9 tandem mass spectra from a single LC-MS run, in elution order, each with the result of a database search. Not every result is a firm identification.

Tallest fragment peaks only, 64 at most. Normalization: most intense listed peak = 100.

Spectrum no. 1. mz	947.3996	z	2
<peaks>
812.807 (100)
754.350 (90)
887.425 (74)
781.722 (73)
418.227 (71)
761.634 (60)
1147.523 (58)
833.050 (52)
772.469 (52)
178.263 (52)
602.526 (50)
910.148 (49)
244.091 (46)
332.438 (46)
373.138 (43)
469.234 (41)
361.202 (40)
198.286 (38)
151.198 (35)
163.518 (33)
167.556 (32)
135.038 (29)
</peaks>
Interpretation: NEETSGEGGEDKNEPSSK - 0.60
What each peak is: 418.227: y4; 1147.523: y11; 244.091: b2; 373.138: b3; 887.425: y8-NH3

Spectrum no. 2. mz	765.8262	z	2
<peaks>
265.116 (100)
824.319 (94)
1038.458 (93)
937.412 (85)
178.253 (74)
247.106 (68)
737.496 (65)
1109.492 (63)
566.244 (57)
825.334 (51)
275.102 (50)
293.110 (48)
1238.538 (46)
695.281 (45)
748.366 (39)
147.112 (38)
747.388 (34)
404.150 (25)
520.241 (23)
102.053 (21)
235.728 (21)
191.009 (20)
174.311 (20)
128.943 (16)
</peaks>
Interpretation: EYEATLEEC[+71.0371]C[+71.0371]AK - 0.90
What each peak is: 147.112: y1; 566.244: y4; 695.281: y5; 824.319: y6; 937.412: y7; 1038.458: y8; 1109.492: y9; 1238.538: y10; 293.110: b2; 275.102: b2-H2O; 404.150: b3-H2O; 102.053: a1; 265.116: a2

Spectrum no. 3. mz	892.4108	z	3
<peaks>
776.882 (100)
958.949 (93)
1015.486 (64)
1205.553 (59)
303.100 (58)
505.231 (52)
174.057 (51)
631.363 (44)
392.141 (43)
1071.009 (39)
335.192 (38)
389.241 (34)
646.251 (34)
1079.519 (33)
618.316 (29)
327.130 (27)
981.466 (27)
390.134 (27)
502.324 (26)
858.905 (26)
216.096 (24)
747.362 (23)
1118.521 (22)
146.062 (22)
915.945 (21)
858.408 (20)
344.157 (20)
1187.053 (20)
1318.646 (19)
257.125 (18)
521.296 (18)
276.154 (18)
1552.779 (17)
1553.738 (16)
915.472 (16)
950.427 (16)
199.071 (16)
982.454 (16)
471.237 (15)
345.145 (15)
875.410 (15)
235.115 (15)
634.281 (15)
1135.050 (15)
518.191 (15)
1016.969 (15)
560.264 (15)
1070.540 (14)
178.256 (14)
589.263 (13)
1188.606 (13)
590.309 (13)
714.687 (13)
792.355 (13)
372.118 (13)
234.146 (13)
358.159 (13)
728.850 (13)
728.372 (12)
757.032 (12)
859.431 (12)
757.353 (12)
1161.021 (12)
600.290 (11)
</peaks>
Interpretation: [+42.0106]-MESQQLSNYPHISHGSAC[+71.0371]ASVTSK - 0.90
What each peak is: 234.146: y2; 335.192: y3; 521.296: y5; 981.466: y10; 1118.521: y11; 1205.553: y12; 1318.646: y13; 1552.779: y15; 776.882: y15(2+); 858.408: y16(2+); 958.949: y18(2+); 1015.486: y19(2+); 1079.519: y20(2+); 1187.053: y22(2+); 174.057: b1; 303.100: b2; 390.134: b3; 518.191: b4; 646.251: b5; 950.427: y18-NH3(2+); 1071.009: y20-NH3(2+); 1135.050: y21-NH3(2+); 372.118: b3-H2O; 146.062: a1; 216.096: internal-SQ; 257.125: internal-QQ; 344.157: internal-SQQ; 858.905: y16(2+) 13C

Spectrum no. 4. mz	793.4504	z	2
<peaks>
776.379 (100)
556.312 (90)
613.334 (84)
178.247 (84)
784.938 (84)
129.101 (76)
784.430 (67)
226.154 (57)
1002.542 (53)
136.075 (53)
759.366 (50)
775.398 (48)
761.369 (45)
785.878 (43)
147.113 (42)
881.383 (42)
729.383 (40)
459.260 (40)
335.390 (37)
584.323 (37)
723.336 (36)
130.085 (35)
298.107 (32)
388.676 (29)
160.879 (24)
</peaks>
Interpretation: KPTSGILLYGPPGTGK - 0.90
Modified residues: none
Bond coverage: 7 of 15
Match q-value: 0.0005
What each peak is: 147.113: y1; 459.260: y5; 556.312: y6; 613.334: y7; 776.379: y8; 1002.542: y10; 226.154: b2; 129.101: y1-H2O; 130.085: y1-NH3; 759.366: y8-NH3; 784.430: precursor-H2O(2+); 784.938: precursor-NH3(2+); 136.075: immonium Y

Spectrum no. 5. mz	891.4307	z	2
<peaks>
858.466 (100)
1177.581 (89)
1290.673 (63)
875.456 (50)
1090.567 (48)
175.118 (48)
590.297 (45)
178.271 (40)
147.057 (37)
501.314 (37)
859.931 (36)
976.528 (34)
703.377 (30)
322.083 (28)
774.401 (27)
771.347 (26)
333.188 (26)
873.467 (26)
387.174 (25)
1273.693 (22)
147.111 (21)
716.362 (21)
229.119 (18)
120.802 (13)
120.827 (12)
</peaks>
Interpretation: AVC[+71.0371]M[+15.9949]LSNTTAIADAWK - 0.90
What each peak is: 147.111: y1; 333.188: y2; 590.297: y5; 703.377: y6; 774.401: y7; 875.456: y8; 976.528: y9; 1090.567: y10; 1177.581: y11; 1290.673: y12

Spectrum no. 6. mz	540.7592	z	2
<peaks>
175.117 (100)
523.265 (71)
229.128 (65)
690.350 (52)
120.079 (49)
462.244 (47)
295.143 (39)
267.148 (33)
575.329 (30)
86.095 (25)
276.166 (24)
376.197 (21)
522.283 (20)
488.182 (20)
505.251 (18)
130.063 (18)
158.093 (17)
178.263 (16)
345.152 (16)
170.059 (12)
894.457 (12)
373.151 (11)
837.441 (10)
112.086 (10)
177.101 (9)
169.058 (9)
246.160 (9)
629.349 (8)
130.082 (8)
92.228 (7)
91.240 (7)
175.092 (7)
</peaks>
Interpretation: EGGFDLWTR - 0.99
Modified residues: none
Bond coverage: 7 of 8
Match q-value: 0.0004
What each peak is: 175.117: y1; 276.166: y2; 462.244: y3; 575.329: y4; 690.350: y5; 837.441: y6; 894.457: y7; 158.093: y1-NH3; 169.058: b2-H2O; 373.151: b4-H2O; 488.182: b5-H2O; 86.095: immonium L/I; 112.086: immonium R-NH3; 120.079: immonium F

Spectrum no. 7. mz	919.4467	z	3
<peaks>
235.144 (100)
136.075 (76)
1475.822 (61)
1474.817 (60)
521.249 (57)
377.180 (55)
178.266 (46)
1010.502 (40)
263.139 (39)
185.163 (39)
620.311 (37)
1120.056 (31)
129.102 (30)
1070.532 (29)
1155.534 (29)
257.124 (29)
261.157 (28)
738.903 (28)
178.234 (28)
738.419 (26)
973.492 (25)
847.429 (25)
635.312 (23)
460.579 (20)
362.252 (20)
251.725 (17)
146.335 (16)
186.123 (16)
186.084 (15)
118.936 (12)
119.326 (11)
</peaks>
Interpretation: YVNAATGKPAPM(+15.99)ISDDVYNIVMENK - 0.90
Modified residues: oxidation on M12
Bond coverage: 8 of 24
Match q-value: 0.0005
What each peak is: 261.157: y2; 521.249: y4; 847.429: y7; 1010.502: y8; 263.139: b2; 377.180: b3; 620.311: b6; 973.492: b10; 129.102: y1-H2O; 235.144: a2; 186.123: internal-GK; 257.124: internal-NAA; 136.075: immonium Y

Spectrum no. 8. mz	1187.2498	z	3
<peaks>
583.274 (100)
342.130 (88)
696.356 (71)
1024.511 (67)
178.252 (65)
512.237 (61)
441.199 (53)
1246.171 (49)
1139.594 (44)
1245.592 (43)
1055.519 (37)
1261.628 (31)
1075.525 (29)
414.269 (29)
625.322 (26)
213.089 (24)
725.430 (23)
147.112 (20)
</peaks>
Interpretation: DPEVAAIMQDPVMQSILQQAQQNPAALQEHMK - 0.90
Modified residues: none
Bond coverage: 8 of 31
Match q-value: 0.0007
What each peak is: 147.112: y1; 1024.511: y9; 213.089: b2; 342.130: b3; 441.199: b4; 512.237: b5; 583.274: b6; 696.356: b7

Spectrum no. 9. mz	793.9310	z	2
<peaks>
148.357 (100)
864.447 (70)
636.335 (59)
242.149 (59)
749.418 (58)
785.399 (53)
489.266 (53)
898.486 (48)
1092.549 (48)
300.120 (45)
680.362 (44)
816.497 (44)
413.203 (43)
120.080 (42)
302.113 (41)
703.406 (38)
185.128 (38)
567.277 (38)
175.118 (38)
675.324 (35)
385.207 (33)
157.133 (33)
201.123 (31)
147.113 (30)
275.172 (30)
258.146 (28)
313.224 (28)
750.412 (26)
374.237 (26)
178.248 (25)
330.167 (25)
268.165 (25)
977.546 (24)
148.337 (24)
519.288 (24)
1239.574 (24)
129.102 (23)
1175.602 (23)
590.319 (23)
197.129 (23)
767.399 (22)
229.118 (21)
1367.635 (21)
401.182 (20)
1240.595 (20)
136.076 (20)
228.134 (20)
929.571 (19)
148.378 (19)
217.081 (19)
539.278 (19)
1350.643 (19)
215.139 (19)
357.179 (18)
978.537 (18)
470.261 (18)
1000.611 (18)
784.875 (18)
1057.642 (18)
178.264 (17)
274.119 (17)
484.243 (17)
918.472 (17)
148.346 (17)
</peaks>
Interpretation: DWVEQLILAGSSLR - 0.90
Modified residues: none
Bond coverage: 9 of 13
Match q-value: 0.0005
What each peak is: 175.118: y1; 519.288: y5; 590.319: y6; 703.406: y7; 816.497: y8; 929.571: y9; 1057.642: y10; 302.113: b2; 401.182: b3; 274.119: a2
Probable co-eluting peptide: LAGVEVSELIQM(+15.99)DLDLFDVQK/3 at m/z 793.41, with 147.113: y1; 185.128: b2; 242.149: b3; 275.172: y2; 374.237: y3; 470.261: b5; 489.266: y4; 636.335: y5; 749.418: y6; 785.399: b8; 864.447: y7; 898.486: b9; 1092.549: y9

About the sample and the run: The enzyme used for digestion was trypsin. Precursor fragmentation: HCD.